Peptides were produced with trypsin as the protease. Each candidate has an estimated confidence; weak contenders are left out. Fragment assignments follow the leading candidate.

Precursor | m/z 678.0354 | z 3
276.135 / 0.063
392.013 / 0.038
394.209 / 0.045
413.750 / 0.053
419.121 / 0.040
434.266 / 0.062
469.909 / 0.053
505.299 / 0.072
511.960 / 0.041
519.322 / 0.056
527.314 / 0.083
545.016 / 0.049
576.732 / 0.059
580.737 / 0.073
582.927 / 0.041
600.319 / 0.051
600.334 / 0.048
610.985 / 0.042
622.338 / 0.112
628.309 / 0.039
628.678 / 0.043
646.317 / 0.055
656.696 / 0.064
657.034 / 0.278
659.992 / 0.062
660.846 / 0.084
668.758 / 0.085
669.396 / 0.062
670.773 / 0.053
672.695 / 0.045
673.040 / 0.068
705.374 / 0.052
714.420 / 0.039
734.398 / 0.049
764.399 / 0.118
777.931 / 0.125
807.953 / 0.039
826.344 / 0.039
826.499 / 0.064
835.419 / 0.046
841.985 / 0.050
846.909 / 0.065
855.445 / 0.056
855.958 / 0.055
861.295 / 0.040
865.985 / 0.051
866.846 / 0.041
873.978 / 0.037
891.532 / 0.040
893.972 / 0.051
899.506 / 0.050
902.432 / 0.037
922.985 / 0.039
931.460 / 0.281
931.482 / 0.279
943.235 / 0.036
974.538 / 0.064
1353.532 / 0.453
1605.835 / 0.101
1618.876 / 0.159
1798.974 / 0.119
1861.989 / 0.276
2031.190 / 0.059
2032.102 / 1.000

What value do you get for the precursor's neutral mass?
Take the m/z, subtract 1.00728, multiply what remains by 3, and you get 2031.084 Da.

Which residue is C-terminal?
K, lysine.

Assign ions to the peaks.
2032.102 [p]; 931.482 [y9]; 1861.989 [y17]; 1618.876 [y15]; 1798.974 [b17]; 764.399 [b14++]; 505.299 [y5]; 826.499 [b8]; 855.445 [b16-H2O++]; 855.958 [b16-NH3++]; 413.750 [b8++]; 705.374 [y7]; 841.985 [y16-CH4SO++]; 600.334 [b6]; 922.985 [y17-NH3++]; 873.978 [y16++]

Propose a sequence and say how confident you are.
AVDKSVLLM(+15.99)KPEAELSASK
Probability correct: 0.99
Runners-up: none in contention

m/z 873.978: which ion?
The ion observed at m/z 873.978 is y16++. It represents the last 16 residues (KSVLLMKPEAELSASK), charge 2+.

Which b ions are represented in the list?
b6, b8, b14 and b17.

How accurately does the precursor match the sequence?
theoretical_mz=678.0380; error=-3.8 ppm.

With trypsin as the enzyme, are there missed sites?
No cut occurred after K4, so the count is 1.